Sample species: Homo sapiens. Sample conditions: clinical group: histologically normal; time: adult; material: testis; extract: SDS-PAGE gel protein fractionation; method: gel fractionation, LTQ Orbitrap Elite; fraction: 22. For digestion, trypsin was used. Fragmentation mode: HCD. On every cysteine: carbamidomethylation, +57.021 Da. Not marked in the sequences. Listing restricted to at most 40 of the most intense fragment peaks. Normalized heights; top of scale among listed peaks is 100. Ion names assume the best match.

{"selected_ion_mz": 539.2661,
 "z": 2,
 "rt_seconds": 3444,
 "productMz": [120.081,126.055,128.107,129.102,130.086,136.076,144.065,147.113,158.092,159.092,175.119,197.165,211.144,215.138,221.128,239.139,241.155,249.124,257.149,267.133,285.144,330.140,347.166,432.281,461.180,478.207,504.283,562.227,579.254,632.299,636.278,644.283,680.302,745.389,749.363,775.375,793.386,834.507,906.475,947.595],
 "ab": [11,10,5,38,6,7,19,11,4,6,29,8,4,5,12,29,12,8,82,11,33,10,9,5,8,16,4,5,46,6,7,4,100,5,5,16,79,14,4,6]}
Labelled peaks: {"175.12": "y1", "347.17": "y3", "478.21": "y4", "579.25": "y5", "680.30": "y6", "793.39": "y7", "906.48": "y8", "285.14": "b2", "158.09": "y1-NH3", "330.14": "y3-NH3", "461.18": "y4-NH3", "562.23": "y5-NH3", "775.38": "y7-H2O", "267.13": "b2-H2O", "144.07": "a1", "257.15": "a2", "215.14": "int. LT"}
Match: [+42.0106]-ELLTTMGDR, confident
PTMs: acetylation on the N-terminus | Formula: C44H76N12O17S | Calculated monoisotopic mass: 1076.5172 Da | Residues whose order the peaks leave open: G7-D8